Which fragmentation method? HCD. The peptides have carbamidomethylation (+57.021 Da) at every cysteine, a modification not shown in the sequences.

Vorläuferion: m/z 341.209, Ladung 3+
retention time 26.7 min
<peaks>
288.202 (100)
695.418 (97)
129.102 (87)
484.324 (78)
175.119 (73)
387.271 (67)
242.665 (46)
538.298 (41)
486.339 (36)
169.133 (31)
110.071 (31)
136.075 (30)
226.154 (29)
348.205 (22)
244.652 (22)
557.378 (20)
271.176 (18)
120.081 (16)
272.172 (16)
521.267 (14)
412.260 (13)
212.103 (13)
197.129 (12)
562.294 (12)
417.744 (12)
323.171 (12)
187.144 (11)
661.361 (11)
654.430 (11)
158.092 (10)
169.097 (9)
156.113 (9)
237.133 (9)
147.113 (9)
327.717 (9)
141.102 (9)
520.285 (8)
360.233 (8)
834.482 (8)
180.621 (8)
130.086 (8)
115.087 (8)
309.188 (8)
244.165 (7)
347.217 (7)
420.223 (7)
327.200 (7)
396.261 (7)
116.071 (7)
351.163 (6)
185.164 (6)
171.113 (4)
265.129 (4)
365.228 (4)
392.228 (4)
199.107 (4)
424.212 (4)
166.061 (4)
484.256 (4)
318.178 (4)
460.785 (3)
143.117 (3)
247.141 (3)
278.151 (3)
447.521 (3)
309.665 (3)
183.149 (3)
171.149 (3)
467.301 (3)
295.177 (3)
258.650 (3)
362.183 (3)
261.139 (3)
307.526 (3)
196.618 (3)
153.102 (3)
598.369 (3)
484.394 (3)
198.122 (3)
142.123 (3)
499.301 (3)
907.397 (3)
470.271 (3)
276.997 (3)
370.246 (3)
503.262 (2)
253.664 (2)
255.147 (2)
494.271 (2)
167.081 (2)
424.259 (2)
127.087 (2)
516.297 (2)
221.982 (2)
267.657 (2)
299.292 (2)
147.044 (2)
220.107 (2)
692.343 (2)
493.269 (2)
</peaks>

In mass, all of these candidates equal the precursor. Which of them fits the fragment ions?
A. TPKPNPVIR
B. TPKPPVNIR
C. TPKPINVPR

Answer: A
b and y ion matches: 14 for A, 9 for B and 9 for C.

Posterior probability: 99%
What each peak is:
158.092  y1-NH3
169.133  internal PV-CO
171.113  a2
175.119  y1
197.129  internal PV
199.107  b2
212.103  internal PN
226.154  internal PK
242.665  y4(2+)
261.139  b5-NH3(2+)
271.176  y2-NH3
288.202  y2
307.526  y8(3+)
309.188  b3-H2O
309.665  b6-NH3(2+)
318.178  b6(2+)
327.200  b3
370.246  y3-NH3
387.271  y3
396.261  a4
412.260  y7(2+)
424.259  b4
460.785  y8(2+)
467.301  y4-NH3
484.324  y4
520.285  b5-H2O
521.267  b5-NH3
538.298  b5
598.369  y5
695.418  y6